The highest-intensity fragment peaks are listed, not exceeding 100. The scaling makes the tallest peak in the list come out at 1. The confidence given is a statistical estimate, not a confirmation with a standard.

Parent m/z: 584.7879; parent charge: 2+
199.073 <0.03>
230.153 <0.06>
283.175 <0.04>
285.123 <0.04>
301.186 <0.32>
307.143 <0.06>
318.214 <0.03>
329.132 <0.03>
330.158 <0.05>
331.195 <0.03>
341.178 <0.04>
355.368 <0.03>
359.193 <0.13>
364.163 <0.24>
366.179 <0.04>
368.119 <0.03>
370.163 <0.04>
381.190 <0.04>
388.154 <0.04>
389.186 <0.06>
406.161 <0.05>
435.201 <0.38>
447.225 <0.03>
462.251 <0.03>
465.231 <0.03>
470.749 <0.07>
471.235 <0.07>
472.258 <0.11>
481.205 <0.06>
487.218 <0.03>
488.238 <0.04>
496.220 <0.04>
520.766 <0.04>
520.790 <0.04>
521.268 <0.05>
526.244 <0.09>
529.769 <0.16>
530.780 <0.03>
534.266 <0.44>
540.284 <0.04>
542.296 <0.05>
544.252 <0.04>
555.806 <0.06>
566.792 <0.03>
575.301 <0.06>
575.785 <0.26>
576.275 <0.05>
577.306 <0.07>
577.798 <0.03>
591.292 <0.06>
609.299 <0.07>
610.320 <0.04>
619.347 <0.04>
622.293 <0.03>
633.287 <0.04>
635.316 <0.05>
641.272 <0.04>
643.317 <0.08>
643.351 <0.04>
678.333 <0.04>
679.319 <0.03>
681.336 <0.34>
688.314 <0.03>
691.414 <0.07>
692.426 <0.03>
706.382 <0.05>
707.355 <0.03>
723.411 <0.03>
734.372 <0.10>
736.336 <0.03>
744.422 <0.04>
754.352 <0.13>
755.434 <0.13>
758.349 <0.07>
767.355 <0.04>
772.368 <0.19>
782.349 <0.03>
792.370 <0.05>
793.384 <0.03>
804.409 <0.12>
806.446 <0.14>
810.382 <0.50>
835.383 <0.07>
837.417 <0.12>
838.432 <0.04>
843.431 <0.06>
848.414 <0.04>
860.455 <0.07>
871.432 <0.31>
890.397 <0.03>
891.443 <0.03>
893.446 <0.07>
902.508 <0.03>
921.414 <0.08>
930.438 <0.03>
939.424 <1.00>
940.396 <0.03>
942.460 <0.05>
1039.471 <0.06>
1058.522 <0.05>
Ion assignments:
* 939.424 = y8
* 810.382 = y7
* 534.266 = y5
* 435.201 = y4
* 681.336 = y6
* 575.785 = precursor-H2O^2
* 364.163 = y3
* 359.193 = b3
* 734.372 = b6
* 921.414 = y8-H2O
* 230.153 = b2
* 307.143 = y2
* 576.275 = precursor-NH3^2
* 706.382 = a6
* 792.370 = y7-H2O
* 406.161 = int(EEF)
* 341.178 = y6^2
* 488.238 = b4
* 331.195 = a3
* 447.225 = int(EFVA)
First choice: TKEEFVAGC(cam)K (confident)
PTMs: carbamidomethylation on C9
Calculated monoisotopic mass: 1167.5594 Da
Error: +1.6 ppm
Intensity explained: 45%
Bonds covered: 7 of 9
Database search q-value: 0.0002
Observed mass: 1167.561 Da
Specificity: one end was not made by the enzyme

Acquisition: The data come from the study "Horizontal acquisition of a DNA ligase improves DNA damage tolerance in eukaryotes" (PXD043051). This one is from Adineta vaga. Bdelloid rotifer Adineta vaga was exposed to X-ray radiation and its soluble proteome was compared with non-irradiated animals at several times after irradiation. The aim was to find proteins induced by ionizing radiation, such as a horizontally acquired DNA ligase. Conditions of this sample: material: whole animal soluble protein extract. Peptides were generated by digestion with trypsin. Instrument | timsTOF Pro.